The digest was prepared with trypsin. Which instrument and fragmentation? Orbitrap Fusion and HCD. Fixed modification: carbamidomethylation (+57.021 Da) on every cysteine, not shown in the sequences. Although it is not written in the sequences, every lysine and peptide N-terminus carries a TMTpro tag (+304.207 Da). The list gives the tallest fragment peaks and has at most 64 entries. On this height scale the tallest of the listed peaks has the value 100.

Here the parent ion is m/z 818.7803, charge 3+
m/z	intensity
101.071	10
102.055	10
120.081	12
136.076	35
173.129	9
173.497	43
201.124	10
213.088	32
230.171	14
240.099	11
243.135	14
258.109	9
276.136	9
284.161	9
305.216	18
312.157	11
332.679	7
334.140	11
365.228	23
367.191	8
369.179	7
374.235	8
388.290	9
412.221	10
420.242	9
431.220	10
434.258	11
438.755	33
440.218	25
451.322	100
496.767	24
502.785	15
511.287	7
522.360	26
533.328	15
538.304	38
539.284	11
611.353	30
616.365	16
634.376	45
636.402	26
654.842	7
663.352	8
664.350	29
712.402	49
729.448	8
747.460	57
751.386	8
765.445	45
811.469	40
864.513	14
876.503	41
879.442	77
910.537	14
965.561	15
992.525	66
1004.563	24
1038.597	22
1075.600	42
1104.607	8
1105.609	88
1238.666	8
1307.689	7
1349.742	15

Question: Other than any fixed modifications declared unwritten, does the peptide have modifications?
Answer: Modifications to report: none.

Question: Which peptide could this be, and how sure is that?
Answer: ETESQLLPDVGAVVTCK
Confidence: 0.90

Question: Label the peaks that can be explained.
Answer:
mz,ion
451.32,y1+
611.35,y2+
712.40,y3+
811.47,y4+
910.54,y5+
1038.60,y7+
1349.74,y10+
434.26,b1+
664.35,b3+
751.39,b4+
879.44,b5+
992.53,b6+
1105.61,b7+
511.29,y7-NH3++
312.16,internal PDV
369.18,internal PDVG
440.22,internal PDVGA
539.28,internal PDVGAV
101.07,imm Q
102.06,imm E
305.22,whole tag
Apparently also in the isolation window: DLTLEQAYSYTVENAK (3+, m/z 818.44): y2+ 522.36, b2+ 533.33, b3+ 634.38, y3+ 636.40, b4+ 747.46, y4+ 765.45, y5+ 864.51, b5+ 876.50, y6+ 965.56, b6+ 1004.56, b7+ 1075.60, b8+ 1238.67